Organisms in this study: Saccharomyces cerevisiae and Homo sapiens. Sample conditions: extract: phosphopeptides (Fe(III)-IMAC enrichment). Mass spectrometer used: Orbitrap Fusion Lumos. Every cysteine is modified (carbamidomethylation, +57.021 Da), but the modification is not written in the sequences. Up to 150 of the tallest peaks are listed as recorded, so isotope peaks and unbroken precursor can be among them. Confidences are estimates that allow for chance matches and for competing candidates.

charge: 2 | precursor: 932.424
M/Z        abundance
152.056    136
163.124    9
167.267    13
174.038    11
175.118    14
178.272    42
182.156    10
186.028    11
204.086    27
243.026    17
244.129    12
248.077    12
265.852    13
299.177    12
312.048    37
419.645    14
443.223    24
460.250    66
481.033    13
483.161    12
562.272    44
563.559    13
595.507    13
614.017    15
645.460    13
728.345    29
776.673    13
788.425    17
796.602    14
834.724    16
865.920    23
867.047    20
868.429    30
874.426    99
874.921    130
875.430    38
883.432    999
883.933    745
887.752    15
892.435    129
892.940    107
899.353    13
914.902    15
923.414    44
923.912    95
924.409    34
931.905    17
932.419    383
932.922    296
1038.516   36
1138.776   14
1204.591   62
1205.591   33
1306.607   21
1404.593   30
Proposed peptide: no peptide assigned
Neutral mass: 1862.833 Da